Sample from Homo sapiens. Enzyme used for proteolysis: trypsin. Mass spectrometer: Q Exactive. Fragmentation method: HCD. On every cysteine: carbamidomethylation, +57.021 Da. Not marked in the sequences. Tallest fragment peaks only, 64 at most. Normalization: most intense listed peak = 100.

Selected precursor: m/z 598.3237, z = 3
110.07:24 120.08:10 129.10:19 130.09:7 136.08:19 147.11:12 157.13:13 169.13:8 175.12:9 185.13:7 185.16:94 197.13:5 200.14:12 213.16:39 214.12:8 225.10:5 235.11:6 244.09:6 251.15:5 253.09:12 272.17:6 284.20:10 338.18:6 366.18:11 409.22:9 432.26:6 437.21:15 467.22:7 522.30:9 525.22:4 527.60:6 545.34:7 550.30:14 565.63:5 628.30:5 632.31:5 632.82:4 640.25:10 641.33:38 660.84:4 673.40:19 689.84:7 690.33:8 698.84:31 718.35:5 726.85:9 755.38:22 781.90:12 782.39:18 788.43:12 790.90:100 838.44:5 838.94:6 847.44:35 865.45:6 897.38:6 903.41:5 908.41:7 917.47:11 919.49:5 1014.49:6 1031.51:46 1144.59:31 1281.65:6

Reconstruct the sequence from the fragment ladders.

With m/z 598.3237 and charge 3+, the precursor has a neutral mass of 1791.949 Da.

y series, reading in from the C-terminus, initial value water plus a proton (19.018):
y1 147.11: +128.09 = K
y3 432.26: +285.15 = perhaps E + R, or V + W (order unknown)
y4 545.34: +113.08 = L/I
y5 673.40: +128.06 = Q
y6 788.43: +115.03 = D
y7 917.47: +129.04 = E
y8 1031.51: +114.04 = N
y9 1144.59: +113.08 = L/I
y10 1281.65: +137.06 = H
From the last y ion to the intact peptide (MH+): 511.31 = a gap of unknown composition

b-ion series, N-terminus onward, starting at 1.007 (a proton):
b2 213.16: +212.15 = perhaps L/I + V (order unknown)
b3 284.20: +71.04 = A

Given the precursor mass, the b ion at 284.20 and the y ion at 1281.65 break bonds that are 228.11 apart: perhaps D + L/I, or E + V (order unknown)

So far the sequence reads <212.15>A<228.11>HLNEDQL<285.15>K, with masses in place of the unread parts. Mass does not tell L from I, so L stands for either.

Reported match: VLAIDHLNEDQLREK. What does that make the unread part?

- VL: calculated 212.152, observed 212.15
- ID: calculated 228.111, observed 228.11
- RE: calculated 285.144, observed 285.15
The peptide's calculated mass is 1791.948 Da.

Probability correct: 99%
Fragment matches:
- H immonium, 110.07
- y1-H2O, 129.10
- y1-NH3, 130.09
- y1, 147.11
- internal-LA-CO, 157.13
- internal-LA, 185.13
- a2, 185.16
- b2, 213.16
- internal-DH-CO, 225.10
- internal-NE, 244.09
- internal-HL, 251.15
- internal-DH, 253.09
- b3, 284.20
- internal-IDH, 366.18
- y3, 432.26
- internal-AIDH, 437.21
- y13(3+), 527.60
- y4, 545.34
- y10-NH3(2+), 632.82
- y10(2+), 641.33
- y5, 673.40
- y11-H2O(2+), 689.84
- y11-NH3(2+), 690.33
- y11(2+), 698.84
- y12(2+), 755.38
- y13-H2O(2+), 781.90
- y13-NH3(2+), 782.39
- y6, 788.43
- y13(2+), 790.90
- y14-H2O(2+), 838.44
- y14-NH3(2+), 838.94
- y14(2+), 847.44
- y7, 917.47
- y8-NH3, 1014.49
- y8, 1031.51
- y9, 1144.59
- y10, 1281.65